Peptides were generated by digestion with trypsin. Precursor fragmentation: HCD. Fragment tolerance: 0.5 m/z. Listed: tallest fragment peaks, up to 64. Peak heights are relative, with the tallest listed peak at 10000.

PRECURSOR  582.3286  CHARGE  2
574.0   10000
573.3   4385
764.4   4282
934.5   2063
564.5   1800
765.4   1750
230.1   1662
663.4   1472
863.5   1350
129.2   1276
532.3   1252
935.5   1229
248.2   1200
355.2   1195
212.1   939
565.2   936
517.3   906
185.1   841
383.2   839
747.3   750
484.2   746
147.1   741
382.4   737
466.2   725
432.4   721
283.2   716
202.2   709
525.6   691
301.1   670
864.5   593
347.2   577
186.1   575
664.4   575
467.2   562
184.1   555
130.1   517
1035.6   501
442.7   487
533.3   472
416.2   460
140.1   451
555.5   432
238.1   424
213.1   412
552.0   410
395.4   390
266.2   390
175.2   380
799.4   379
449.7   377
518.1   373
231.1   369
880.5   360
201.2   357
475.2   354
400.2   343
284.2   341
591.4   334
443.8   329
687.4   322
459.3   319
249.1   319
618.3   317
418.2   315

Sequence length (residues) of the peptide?
The peptide is 11 residues long.

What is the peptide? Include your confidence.
QTAVTMKGVTK
Probability correct: 98%

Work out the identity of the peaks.
- 573.3: precursor-H2O++
- 764.4: y7+
- 934.5: y9+
- 765.4: y7+ isotope
- 230.1: b2+
- 663.4: y6+
- 863.5: y8+
- 129.2: y1-H2O+
- 532.3: y5+
- 935.5: y9+ isotope
- 248.2: y2+
- 212.1: b2-H2O+
- 383.2: b4-NH3+
- 747.3: y7-NH3+
- 484.2: b5-NH3+
- 147.1: y1+
- 283.2: b3-H2O+
- 202.2: a2+
- 301.1: b3+
- 864.5: y8+ isotope
- 347.2: y3+
- 664.4: y6+ isotope
- 1035.6: y10+
- 533.3: y5+ isotope
- 799.4: b8-H2O+
- 400.2: b4+

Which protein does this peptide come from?
Charged multivesicular body protein 1A (CHMP1A, A0A4X1TD22), residues 77 to 87.

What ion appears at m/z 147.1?
m/z 147.1 is due to y1+, that is, the last residue (K), charge 1+.

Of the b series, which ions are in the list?
b2, b3 and b4.

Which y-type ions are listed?
y1, y2, y3, y5, y6, y7, y8, y9 and y10.